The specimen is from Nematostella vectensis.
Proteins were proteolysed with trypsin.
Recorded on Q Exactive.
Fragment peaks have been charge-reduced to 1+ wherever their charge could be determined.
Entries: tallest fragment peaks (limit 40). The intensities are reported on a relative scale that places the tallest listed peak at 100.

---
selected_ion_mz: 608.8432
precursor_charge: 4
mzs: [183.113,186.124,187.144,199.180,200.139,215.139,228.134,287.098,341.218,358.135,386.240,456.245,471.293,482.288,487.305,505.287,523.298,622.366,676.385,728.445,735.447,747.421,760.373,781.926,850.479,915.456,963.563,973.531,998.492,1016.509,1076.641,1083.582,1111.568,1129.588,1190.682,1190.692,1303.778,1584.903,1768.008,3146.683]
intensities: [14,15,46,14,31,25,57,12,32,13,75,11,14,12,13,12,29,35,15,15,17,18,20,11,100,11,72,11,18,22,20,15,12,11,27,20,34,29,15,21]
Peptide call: GKATISNDGATIINLLDIVHPAAK - 99%
Mods: none
Molecular formula: C107H182N30O34
Monoisotopic mass: 2431.3435 Da
Mass error: +0.1 ppm
Species: Nematostella vectensis
Peak labels:
386.240: y4
523.298: y5
622.366: y6
735.447: y7
850.479: y8
963.563: y9
482.288: y9++
1076.641: y10
1190.692: y11
1303.778: y12
186.124: b2
471.293: b5
915.456: b10
1016.509: b11
1129.588: b12
200.139: y2-H2O
998.492: b11-H2O
1111.568: b12-H2O
187.144: int TI-CO
215.139: int TI
228.134: int IN
287.098: int NDG
341.218: int IIN
358.135: int NDGA
456.245: int NLLD